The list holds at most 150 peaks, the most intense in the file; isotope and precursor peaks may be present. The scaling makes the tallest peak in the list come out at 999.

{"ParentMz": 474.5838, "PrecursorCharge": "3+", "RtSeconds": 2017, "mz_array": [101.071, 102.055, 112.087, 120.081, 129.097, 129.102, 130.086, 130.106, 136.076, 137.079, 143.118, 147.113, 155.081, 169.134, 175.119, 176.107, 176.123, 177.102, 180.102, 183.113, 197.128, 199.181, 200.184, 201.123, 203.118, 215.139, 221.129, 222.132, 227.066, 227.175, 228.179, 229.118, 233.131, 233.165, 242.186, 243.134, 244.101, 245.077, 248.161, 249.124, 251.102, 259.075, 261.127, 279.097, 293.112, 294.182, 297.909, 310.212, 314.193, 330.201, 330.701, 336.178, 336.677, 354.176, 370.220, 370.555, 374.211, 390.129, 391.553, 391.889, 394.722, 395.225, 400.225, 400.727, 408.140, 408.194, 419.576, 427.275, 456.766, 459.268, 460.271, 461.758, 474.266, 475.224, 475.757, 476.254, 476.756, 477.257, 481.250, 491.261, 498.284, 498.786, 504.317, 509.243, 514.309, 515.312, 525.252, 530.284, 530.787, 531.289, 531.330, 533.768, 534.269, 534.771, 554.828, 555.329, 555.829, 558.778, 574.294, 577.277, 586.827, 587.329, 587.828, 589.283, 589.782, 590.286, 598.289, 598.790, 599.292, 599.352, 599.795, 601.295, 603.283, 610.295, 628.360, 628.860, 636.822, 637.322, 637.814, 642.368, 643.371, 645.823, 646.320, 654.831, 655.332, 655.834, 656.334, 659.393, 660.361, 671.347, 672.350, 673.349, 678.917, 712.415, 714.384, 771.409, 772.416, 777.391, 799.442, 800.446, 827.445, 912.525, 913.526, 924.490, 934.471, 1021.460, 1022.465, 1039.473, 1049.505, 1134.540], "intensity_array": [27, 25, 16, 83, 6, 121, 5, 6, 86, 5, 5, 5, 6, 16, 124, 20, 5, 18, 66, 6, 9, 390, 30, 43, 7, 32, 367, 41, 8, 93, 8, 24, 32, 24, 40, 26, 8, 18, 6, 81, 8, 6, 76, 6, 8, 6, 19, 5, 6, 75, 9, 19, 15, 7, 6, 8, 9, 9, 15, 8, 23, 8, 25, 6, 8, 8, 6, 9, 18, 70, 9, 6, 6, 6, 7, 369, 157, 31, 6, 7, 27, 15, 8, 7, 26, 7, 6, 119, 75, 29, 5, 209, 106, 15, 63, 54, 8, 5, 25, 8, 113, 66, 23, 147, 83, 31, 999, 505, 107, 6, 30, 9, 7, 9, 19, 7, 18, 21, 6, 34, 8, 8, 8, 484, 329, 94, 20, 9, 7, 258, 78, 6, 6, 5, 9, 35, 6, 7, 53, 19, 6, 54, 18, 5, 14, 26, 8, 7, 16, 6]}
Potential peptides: {"LLEDYEQSLRR": "very strong, 99%"}
Modified residues: none
Chemical formula: C61H100N18O21
Calculated monoisotopic mass: 1420.7310 Da
Error: -1.0 ppm
Bond coverage: 7 of 10
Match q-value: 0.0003
Protein: Biosynthetic arginine decarboxylase 2 (speA2, P72587)
Location: 644-654
Precursor neutral mass: 1420.730 Da
Residues whose order the peaks leave open: Q7-R10
Fragment ions:
mz,ion
101.071,immonium Q
102.055,immonium E
112.087,immonium R-NH3
136.076,immonium Y
137.079,immonium Y M+1
175.119,y(1)
176.123,y(1) M+1
183.113,internal-SL-H2O
199.181,a(2)
200.184,a(2) M+1
201.123,internal-SL
215.139,internal-LE-CO
227.066,internal-ED-H2O
227.175,b(2)
228.179,b(2) M+1
243.134,internal-LE
245.077,internal-ED
251.102,internal-DY-CO
279.097,internal-DY
293.112,internal-YE
314.193,y(2)-NH3
330.201,y(5) 2+
330.701,y(5) 2+ M+1
390.129,internal-EDY-H2O
394.722,y(6) 2+
395.225,y(6) 2+ M+1
408.140,internal-EDY
427.275,y(3)-NH3
476.254,y(7) 2+
476.756,y(7) 2+ M+1
477.257,y(7) 2+ M+2
514.309,y(4)-NH3
515.312,y(4)-NH3 M+1
525.252,y(8)-NH3 2+
533.768,y(8) 2+
534.269,y(8) 2+ M+1
534.771,y(8) 2+ M+2
589.283,y(9)-H2O 2+
589.782,y(9)-H2O 2+ M+1
590.286,y(9)-H2O 2+ M+2
598.289,y(9) 2+
598.790,y(9) 2+ M+1
599.292,y(9) 2+ M+2
599.795,y(9) 2+ M+3
642.368,y(5)-NH3
643.371,y(5)-NH3 M+1
645.823,y(10)-H2O 2+
646.320,y(10)-NH3 2+
654.831,y(10) 2+
655.332,y(10) 2+ M+1
655.834,y(10) 2+ M+2
656.334,y(10) 2+ M+3
659.393,y(5)
771.409,y(6)-NH3
772.416,y(6)-NH3 M+1
934.471,y(7)-NH3
1049.505,y(8)-NH3

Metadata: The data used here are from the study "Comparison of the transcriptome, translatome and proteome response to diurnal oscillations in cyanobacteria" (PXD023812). The sample comes from Synechocystis sp. PCC 6803 substr. GT-I. The sample: strain: PCC 6803 substrain GT-I; material: cells; medium: BG-11; setting: turbidostat photobioreactor, artificial day-night light regime, 7% CO2. The digesting enzyme was trypsin. Spectra were recorded on Q Exactive HF using HCD fragmentation.